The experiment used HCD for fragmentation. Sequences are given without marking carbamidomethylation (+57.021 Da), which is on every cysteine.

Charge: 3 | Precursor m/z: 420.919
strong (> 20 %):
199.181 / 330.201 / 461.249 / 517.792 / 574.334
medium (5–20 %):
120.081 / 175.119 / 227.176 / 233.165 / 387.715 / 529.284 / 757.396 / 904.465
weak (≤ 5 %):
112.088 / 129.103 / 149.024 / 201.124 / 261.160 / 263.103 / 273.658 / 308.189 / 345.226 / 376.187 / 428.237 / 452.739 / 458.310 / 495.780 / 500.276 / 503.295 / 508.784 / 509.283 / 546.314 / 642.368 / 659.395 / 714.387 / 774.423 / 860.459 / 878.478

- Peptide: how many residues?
  Residues: 10.

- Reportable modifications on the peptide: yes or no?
  No, none.

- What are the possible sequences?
  LLLFDITNRR
Certainty: high, 99%

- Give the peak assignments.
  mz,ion
112.088,Imm-R-17
120.081,Imm-F
175.119,y1
199.181,a2
227.176,b2
233.165,int(LF-28)
261.160,int(LF)
263.103,int(FD)
273.658,y4^2+
330.201,y5^2+
376.187,int(LFD)
387.715,y6^2+
428.237,y3-17
452.739,y7-17^2+
461.249,y7^2+
508.784,y8-18^2+
509.283,y8-17^2+
517.792,y8^2+
529.284,y4-17
546.314,y4
574.334,y9^2+
642.368,y5-17
659.395,y5
757.396,y6-17
774.423,y6
904.465,y7-17

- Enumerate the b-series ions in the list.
  b2.

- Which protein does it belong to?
  Ras-related protein Rab-39B (RAB39B, Q96DA2), residues 86 to 95.

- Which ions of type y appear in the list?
  y1, y4, y5, y6, y7, y8 and y9.